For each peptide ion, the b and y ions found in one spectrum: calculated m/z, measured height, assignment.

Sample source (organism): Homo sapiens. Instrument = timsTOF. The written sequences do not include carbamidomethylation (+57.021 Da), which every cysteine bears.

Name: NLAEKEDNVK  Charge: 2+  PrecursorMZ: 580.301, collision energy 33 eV
(428.214,100%) b4; (604.294,88%) y5; (800.378,79%) b7; (228.134,70%) b2; (914.421,68%) b8; (932.468,66%) y8
(1045.552,65%) y9; (732.389,54%) y6; (1013.490,49%) b9; (299.171,47%) b3; (861.431,46%) y7; (556.309,28%) b5
(475.251,26%) y4

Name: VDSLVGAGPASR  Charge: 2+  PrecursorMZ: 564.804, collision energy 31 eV
(615.321,100%) y7; (714.389,47%) y8; (302.135,33%) b3; (487.262,23%) y5; (914.505,21%) y10; (415.219,19%) b4
(514.287,16%) b5; (558.299,16%) y6; (215.103,11%) b2; (262.151,10%) y2; (1029.532,9%) y11; (827.473,9%) y9
(430.241,8%) y4; (699.367,7%) b8; (642.346,7%) b7

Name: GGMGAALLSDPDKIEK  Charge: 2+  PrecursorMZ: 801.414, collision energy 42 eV
(517.334,100%) y4; (931.473,83%) y8; (445.186,76%) b6; (276.155,74%) y2; (246.091,71%) b3; (1044.557,68%) y9
(729.414,63%) y6; (873.413,58%) b10; (671.354,57%) b8; (1228.678,57%) y11; (844.441,51%) y7; (758.387,39%) b9
(374.149,26%) b5; (1326.672,25%) b14; (558.270,23%) b7; (1157.641,23%) y10

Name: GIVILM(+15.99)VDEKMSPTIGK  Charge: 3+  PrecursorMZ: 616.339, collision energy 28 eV
(732.875,100%) y13(2+); (850.952,86%) b16(2+); (270.181,68%) b3; (383.265,61%) b4; (789.417,60%) y14(2+); (733.391,57%) y7
(857.480,45%) b8; (838.952,16%) y15(2+)

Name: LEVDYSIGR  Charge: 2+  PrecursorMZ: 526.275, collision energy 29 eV
(710.347,100%) y6; (243.134,61%) b2; (345.224,41%) y3; (457.229,39%) b4; (595.320,37%) y5; (232.140,32%) y2
(820.409,31%) b7; (432.257,28%) y4; (809.415,26%) y7; (938.458,26%) y8; (877.430,23%) b8; (620.293,20%) b5

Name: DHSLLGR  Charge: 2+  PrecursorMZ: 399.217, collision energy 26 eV
(545.341,100%) y5; (453.209,33%) b4; (458.309,32%) y4; (340.125,29%) b3; (623.315,25%) b6; (345.224,23%) y3
(566.293,17%) b5; (253.093,14%) b2

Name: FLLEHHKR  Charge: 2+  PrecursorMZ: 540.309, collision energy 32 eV
(503.286,100%) b4; (706.374,90%) y5; (577.332,78%) y4; (440.273,67%) y3; (261.160,49%) b2; (905.499,34%) b7
(819.458,31%) y6; (932.542,29%) y7

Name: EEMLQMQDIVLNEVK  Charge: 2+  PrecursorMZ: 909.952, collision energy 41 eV
(489.267,100%) y4; (631.276,91%) b5; (701.419,83%) y6; (602.351,80%) y5; (390.133,78%) b3; (814.503,62%) y7
(259.092,53%) b2; (890.375,53%) b7; (1217.554,52%) b10; (1316.688,52%) y11; (246.181,48%) y2; (929.530,45%) y8
(1188.629,42%) y10; (1005.402,40%) b8; (1429.772,38%) y12; (375.224,35%) y3; (762.316,29%) b6; (1444.681,24%) b12
(503.217,22%) b4; (1118.486,22%) b9; (1057.589,19%) y9; (1330.638,18%) b11; (1560.812,17%) y13

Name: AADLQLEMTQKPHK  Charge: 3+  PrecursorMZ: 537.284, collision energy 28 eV
(676.871,100%) y11(2+); (556.300,100%) y9(2+); (734.385,94%) y12(2+); (615.313,72%) b11(2+); (381.224,71%) y3; (620.329,69%) y10(2+)
(435.237,67%) y7(2+); (869.466,65%) y7; (499.758,63%) y8(2+); (741.378,45%) b7; (769.903,40%) y13(2+); (612.335,36%) b6
(998.509,34%) y8; (371.193,32%) b4; (258.108,30%) b3; (738.426,28%) y6; (732.369,25%) b13(2+); (499.251,24%) b5
(637.378,23%) y5; (1111.593,19%) y9; (1239.651,17%) y10; (509.319,11%) y4

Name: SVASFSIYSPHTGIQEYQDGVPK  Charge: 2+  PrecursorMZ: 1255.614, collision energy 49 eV
(343.234,100%) y3; (400.255,83%) y4; (643.341,52%) y6; (244.166,48%) y2; (942.457,39%) b9; (935.447,36%) y8
(806.404,33%) y7; (1568.770,22%) y14

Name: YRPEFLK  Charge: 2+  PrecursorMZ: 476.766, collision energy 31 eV
(693.336,100%) b5; (546.267,92%) b4; (789.462,63%) y6; (633.361,62%) y5; (260.197,31%) y2; (536.308,30%) y4
(417.224,29%) b3; (407.265,29%) y3; (806.420,28%) b6; (320.172,15%) b2

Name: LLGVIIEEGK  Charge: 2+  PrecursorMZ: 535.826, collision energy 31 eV
(844.477,100%) y8; (688.388,46%) y6; (284.197,40%) b3; (575.304,37%) y5; (462.219,25%) y4; (787.456,21%) y7
(957.562,19%) y9; (333.177,18%) y3; (204.134,17%) y2; (227.175,16%) b2; (383.265,16%) b4; (496.349,9%) b5

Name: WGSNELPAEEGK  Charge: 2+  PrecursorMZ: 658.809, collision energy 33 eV
(630.309,100%) y6; (743.393,32%) y7; (574.226,16%) b5; (244.108,13%) b2; (331.140,11%) b3; (872.436,11%) y8
(333.177,11%) y3; (1130.532,10%) y11; (784.362,10%) b7; (687.310,9%) b6; (1113.485,9%) b10; (462.219,9%) y4
(533.257,7%) y5; (1073.511,6%) y10; (986.479,3%) y9; (1170.506,2%) b11; (984.442,2%) b9

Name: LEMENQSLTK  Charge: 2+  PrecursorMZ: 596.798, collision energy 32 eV
(950.461,100%) y8; (576.335,73%) y5; (819.421,40%) y7; (243.134,39%) b2; (248.160,34%) y2; (448.277,34%) y4
(617.260,31%) b5; (832.351,29%) b7; (1046.482,25%) b9; (361.245,21%) y3; (503.217,20%) b4; (374.174,18%) b3
(745.319,18%) b6; (1079.504,14%) y9; (690.378,13%) y6